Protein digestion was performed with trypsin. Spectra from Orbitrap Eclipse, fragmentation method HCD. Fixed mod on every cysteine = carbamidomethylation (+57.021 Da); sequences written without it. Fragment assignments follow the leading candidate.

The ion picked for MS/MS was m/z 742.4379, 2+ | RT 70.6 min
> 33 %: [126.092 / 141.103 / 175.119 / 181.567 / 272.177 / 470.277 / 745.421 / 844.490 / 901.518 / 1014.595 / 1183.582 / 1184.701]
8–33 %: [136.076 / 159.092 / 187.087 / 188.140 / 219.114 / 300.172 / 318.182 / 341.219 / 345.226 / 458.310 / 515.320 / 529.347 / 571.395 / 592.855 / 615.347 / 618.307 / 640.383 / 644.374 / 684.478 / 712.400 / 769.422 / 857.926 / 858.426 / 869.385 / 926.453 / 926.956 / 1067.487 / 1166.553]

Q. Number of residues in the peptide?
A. Residues: 12.

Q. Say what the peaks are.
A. 175.119 y1 +R | 345.226 y3 +AV | 458.310 y4 +L | 529.347 y5 +A | 644.374 y6 +D | 745.421 y7 +T | 844.490 y8 +V | 1014.595 y9 +K[Acetyl] | 1184.701 y10 +K[Acetyl] | 592.855 y10^2+ | 300.172 b2 +LW | 470.277 b3 +K[Acetyl] | 640.383 b4 +K[Acetyl] | 272.177 a2 | 341.219 int. K[Acetyl]K[Acetyl] | 126.092 immonium K(ac)-NH3 | 159.092 immonium W

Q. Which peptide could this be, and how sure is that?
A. LWK[Acetyl]K[Acetyl]VTDALAVR
Certainty: fairly high, 90%

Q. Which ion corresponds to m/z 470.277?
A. Ion b3 is the peak at m/z 470.277: the first 3 residues (LWK), charge 1+.

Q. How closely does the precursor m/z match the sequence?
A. The calculated value is m/z 742.4352, and the resulting error is +3.6 ppm.

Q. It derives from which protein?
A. Oxysterol-binding protein homolog 6 (OSH6, Q02201), residues 331 to 342; number of other genes with the same peptide: 1.

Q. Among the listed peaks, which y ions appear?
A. y1, y3, y4, y5, y6, y7, y8, y9 and y10.